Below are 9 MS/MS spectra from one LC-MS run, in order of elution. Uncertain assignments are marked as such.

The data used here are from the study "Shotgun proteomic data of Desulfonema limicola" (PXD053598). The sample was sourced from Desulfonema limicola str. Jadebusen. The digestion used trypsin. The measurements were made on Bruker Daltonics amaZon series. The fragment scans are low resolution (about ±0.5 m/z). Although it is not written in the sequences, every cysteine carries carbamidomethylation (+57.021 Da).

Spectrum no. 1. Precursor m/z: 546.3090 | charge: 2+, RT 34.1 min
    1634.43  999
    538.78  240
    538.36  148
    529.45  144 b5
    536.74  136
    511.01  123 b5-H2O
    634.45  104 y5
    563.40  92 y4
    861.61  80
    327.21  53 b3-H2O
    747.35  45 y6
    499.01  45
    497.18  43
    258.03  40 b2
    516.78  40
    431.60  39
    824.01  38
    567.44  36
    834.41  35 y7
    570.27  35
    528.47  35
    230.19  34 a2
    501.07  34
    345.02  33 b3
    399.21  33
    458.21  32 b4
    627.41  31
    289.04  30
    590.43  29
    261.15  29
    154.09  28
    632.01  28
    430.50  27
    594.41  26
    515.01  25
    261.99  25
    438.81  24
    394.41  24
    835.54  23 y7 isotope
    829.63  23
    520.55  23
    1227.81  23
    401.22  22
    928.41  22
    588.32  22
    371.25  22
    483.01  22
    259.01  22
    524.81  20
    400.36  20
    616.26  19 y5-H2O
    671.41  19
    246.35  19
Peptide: EKSIAIFQR (leaning)

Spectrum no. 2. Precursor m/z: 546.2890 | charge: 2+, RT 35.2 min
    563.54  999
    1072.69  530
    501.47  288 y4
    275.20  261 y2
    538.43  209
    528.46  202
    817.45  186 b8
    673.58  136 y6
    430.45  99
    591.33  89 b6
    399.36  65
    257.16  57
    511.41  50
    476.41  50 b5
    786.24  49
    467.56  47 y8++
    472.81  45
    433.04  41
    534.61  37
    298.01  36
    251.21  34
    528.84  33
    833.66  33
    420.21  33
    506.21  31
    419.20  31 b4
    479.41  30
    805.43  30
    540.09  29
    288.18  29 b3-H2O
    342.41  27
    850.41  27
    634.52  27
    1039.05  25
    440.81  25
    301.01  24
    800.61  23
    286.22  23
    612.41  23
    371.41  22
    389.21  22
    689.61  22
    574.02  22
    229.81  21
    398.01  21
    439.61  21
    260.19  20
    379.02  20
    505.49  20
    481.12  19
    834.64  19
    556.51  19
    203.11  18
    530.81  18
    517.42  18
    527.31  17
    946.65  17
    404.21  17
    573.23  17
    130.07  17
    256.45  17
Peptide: ASFLGDPEKK (confident)
Precursor error: -2.2 ppm
Matched intensity: 25%
From protein: Leucine-binding domain-containing protein (dnl_27490, A0A975GGK8)
Order taken from the database: A1-S2, F3-L4, P7-E8

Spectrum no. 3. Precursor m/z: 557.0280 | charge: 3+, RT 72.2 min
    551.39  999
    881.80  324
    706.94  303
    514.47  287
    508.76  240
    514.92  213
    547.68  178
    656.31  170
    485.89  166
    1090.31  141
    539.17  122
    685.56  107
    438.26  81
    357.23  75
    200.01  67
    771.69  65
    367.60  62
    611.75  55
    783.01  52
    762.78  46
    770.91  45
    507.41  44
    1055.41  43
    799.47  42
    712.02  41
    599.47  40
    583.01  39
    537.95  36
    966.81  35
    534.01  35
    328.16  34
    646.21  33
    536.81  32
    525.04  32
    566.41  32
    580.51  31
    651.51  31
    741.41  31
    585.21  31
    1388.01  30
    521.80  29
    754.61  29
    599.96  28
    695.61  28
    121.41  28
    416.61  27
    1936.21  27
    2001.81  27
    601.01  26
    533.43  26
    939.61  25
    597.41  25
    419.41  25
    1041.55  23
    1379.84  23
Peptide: unknown

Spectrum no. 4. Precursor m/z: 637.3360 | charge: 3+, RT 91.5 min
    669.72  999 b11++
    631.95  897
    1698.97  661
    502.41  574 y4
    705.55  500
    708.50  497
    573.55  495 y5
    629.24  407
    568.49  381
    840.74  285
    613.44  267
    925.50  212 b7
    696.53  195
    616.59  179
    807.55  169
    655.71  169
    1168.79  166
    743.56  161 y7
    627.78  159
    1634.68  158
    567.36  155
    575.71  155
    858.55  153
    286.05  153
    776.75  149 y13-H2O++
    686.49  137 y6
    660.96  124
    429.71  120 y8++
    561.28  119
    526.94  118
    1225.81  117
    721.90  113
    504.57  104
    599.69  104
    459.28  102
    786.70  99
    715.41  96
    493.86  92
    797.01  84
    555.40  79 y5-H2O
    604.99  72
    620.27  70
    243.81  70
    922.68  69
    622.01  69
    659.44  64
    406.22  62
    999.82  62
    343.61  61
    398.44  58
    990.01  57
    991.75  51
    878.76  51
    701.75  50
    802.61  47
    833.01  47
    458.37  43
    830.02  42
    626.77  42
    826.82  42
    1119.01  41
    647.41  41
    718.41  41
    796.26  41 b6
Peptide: VLQEYYEKNGIAPMVR (fairly confident)
Precursor error: +4.9 ppm
Matched intensity: 26%
From protein: Dissimilatory sulfite reductase, gamma subunit (dsrC, A0A975GEI4)
Order taken from the database: V1-Y6, P13-R16

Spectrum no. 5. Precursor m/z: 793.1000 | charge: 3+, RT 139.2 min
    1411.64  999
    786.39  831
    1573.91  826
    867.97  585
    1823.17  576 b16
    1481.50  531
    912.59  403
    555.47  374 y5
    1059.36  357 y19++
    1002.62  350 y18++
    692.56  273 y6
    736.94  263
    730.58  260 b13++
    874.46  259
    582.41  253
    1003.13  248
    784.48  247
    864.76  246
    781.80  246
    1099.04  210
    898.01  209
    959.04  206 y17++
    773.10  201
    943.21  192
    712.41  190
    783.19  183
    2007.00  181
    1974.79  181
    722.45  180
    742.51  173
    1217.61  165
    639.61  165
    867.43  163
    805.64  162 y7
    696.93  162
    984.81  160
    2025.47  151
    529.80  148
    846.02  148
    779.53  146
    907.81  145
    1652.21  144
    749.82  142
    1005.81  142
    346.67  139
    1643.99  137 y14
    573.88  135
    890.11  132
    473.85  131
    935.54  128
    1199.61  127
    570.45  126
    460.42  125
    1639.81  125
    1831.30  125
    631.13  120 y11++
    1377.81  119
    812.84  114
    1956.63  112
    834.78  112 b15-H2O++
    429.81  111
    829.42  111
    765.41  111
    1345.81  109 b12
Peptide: IFISSGEHDMVENIIHPVLAR (fairly confident)
Precursor error: +21.9 ppm
Matched intensity: 20%
From protein: 3-methylmercaptopropionyl-CoA dehydrogenase (acdA3, A0A975BA48)
Order taken from the database: I1-F2, S5-E7, H8-M10, V11-E12, P17-R21

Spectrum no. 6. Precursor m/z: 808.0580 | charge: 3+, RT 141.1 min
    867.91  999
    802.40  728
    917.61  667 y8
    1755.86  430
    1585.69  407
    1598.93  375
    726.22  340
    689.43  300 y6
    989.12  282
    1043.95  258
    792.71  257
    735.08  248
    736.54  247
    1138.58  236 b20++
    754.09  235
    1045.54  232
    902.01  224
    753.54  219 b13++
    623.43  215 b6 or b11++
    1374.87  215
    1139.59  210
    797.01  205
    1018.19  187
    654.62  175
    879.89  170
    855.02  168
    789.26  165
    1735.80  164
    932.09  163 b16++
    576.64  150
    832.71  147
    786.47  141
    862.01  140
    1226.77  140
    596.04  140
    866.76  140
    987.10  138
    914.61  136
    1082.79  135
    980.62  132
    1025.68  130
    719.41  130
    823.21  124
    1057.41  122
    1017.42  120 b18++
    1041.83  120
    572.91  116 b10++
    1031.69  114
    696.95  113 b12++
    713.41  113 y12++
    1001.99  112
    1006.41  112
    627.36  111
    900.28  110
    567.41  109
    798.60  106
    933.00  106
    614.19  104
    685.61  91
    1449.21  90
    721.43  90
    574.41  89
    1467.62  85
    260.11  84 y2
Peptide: SGHFGHCDVFTFIDIENGEIK (confident)
Precursor error: +19.1 ppm
Matched intensity: 18%
From protein: Dinitrogenase iron-molybdenum cofactor domain-containing protein (dnl_53030, A0A975GIU0)
Order taken from the database: S1-V9, T11-F12, D14-I15, N17-G18

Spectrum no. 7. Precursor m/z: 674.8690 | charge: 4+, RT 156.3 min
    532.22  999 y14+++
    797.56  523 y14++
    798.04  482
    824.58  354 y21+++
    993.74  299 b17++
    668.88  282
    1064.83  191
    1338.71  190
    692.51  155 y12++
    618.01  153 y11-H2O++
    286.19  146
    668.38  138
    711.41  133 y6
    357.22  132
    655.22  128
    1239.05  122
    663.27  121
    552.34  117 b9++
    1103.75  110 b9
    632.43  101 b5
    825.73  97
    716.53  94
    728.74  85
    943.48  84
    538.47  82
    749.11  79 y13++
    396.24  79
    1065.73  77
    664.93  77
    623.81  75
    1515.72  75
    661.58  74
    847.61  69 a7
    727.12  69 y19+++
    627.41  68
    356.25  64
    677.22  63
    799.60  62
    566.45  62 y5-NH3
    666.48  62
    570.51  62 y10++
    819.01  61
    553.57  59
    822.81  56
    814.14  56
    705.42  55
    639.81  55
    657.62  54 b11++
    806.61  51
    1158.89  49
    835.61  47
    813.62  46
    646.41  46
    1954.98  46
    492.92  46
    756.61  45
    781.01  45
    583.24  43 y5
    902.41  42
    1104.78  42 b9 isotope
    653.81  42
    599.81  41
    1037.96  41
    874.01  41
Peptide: LIYEIKDDIPIMLIDEAKPLPEK (fairly confident)
Precursor error: -10.7 ppm
Matched intensity: 45%
From protein: UPF0434 protein dnl_32860 (dnl_32860, A0A975GH79)
Order taken from the database: Y3-E4, K6-I9, M12-L13, I14-A17, P19-K23

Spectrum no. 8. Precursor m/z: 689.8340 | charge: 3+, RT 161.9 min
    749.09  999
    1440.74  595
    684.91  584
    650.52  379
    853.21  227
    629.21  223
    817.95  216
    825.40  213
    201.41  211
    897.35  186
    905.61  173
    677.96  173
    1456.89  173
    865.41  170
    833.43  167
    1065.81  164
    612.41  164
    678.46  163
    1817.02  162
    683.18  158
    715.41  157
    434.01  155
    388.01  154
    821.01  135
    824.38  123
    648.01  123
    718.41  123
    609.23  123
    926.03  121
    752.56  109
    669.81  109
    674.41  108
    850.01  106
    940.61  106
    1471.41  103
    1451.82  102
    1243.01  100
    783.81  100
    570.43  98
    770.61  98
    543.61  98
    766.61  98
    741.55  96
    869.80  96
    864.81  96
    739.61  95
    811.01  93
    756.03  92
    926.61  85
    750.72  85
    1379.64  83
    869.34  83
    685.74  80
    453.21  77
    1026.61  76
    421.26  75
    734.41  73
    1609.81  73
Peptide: no reliable match

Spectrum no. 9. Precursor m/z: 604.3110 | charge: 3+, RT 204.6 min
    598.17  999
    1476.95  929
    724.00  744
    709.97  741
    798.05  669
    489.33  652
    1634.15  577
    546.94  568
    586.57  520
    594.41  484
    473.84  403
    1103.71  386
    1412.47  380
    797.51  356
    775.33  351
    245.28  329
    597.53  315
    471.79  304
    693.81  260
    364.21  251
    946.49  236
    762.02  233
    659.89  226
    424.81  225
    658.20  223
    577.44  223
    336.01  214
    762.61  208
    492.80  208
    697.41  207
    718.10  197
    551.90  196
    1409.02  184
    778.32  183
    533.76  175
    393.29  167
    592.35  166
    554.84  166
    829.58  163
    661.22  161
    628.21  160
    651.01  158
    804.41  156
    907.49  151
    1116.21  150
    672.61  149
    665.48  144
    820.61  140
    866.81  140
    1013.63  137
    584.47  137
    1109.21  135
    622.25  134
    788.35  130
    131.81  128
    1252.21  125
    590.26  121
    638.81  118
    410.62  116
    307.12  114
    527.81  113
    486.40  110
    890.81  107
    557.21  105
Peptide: unidentified